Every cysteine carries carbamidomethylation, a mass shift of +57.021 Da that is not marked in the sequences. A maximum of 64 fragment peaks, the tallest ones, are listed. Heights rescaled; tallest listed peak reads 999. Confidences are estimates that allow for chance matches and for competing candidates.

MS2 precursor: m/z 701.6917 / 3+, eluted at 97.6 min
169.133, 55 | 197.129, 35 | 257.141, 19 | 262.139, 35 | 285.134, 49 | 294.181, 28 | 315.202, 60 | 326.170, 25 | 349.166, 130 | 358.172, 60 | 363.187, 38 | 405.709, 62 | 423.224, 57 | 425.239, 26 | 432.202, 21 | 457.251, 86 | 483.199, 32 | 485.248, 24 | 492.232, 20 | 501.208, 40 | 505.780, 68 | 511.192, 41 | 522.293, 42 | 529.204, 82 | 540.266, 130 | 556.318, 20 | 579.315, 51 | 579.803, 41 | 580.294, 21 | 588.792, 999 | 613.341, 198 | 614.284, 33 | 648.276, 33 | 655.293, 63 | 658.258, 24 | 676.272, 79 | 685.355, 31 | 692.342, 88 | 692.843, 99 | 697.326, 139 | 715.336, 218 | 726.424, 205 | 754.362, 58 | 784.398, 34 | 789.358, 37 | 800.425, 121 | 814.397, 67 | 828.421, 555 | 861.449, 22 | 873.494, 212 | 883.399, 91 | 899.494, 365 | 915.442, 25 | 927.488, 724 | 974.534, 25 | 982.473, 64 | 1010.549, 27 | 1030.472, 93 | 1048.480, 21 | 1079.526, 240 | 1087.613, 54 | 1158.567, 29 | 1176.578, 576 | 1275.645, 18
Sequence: RAEQETLVPPVEVYETDK
Confidence in the match: firm, 99%
PTMs: none
Formula: C92H147N23O33
Calculated monoisotopic mass: 2102.0532 Da
Precursor error: +0.1 ppm
Intensity explained: 72%
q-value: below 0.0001
Protein's organism: Aquifex aeolicus
Precursor neutral mass: 2102.053 Da
Order not fixed by the main ion series: R1-Q4, D17-K18
Labelled peaks: y10++ = 588.79 | b8+ = 927.49 | y10+ = 1176.58 | b7+ = 828.42 | a8+ = 899.49 | y9+ = 1079.53 | b6+ = 715.34 | b6-H2O+ = 697.33 | b6-H2O++ = 349.17 | y9++ = 540.27 | a7+ = 800.43 | y7+ = 883.40 | y8+ = 982.47 | y5+ = 655.29 | b7-H2O++ = 405.71 | b6++ = 358.17 | y6+ = 754.36 | int PPVE = 423.22 | int VP-CO = 169.13 | int PPVEV = 522.29 | y3+ = 363.19 | y2+ = 262.14 | int VP = 197.13 | b5+ = 614.28 | int PPVEVY = 685.36 | y10-H2O+ = 1158.57 | int VPP = 294.18 | int PVEV = 425.24 | int PVE = 326.17 | b4+ = 485.25 | y4+ = 492.23 | y11+ = 1275.65
Looks chimeric with: EDFHFIGVGPAGR/2 at m/z 701.35, with y5+ = 457.25 | b4+ = 529.20 | y6+ = 556.32 | y7+ = 613.34 | b5+ = 676.27 | y8+ = 726.42 | b6+ = 789.36 | y9+ = 873.49 | y10+ = 1010.55

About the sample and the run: Species: Aquifex aeolicus. Conditions of this sample: strain: VF5; material: cells; medium: SME mineral medium with thiosulfate under H2/CO2; time: late exponential phase; extract: total protein extract (5% SDS), S-Trap digestion. Digested with trypsin. Acquired on Q Exactive with HCD.